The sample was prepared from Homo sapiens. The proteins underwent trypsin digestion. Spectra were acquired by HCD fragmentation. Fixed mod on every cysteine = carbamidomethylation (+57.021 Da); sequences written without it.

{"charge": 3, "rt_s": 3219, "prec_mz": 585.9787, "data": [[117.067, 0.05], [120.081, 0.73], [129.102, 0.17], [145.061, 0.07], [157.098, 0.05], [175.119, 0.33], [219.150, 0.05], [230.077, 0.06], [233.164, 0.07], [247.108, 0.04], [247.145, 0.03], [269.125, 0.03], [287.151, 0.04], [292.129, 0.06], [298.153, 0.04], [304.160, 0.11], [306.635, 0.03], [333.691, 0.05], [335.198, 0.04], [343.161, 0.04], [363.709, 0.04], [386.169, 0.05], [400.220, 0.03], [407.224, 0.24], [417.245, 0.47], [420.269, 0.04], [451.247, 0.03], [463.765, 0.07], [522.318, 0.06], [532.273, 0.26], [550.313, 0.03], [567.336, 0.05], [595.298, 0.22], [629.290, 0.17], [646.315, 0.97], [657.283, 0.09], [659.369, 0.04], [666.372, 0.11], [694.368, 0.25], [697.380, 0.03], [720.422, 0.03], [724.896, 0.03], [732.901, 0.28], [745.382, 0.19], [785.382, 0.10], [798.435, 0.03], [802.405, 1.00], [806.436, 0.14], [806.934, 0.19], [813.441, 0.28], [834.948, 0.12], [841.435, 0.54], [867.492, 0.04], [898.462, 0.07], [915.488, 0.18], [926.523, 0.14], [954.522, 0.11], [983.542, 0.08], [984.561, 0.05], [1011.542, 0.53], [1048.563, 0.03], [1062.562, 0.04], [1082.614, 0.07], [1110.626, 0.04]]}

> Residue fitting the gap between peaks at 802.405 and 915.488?
For a gap of 113.083, the match is leucine or isoleucine (L/I), with residue mass 113.084.

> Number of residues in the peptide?
15 residues long.

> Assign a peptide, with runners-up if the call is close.
SGFFRVFIGVNDLER, firm

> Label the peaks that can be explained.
{"117.067": "a2", "120.081": "immonium F", "129.102": "GV-CO internal", "145.061": "b2", "157.098": "GV internal", "175.119": "y1", "219.150": "VF-CO internal", "230.077": "ND internal", "247.145": "VF internal", "292.129": "b3", "298.153": "b5^2", "304.160": "y2", "343.161": "NDL internal", "386.169": "GVND internal", "400.220": "y3-NH3", "417.245": "y3", "451.247": "FFR internal", "532.273": "y4", "550.313": "FFRV internal", "595.298": "b5", "629.290": "y5-NH3", "646.315": "y5", "659.369": "y11^2", "666.372": "a6", "694.368": "b6", "732.901": "y12^2", "745.382": "y6", "785.382": "y7-NH3", "802.405": "y7", "806.436": "y13^2", "806.934": "y13^2 13C", "813.441": "a7", "834.948": "y14^2", "841.435": "b7", "898.462": "y8-NH3", "915.488": "y8", "926.523": "a8", "954.522": "b8", "983.542": "a9", "1011.542": "b9", "1062.562": "y9"}

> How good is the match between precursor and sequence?
The calculated m/z comes out at 585.9774, for an error of +2.2 ppm.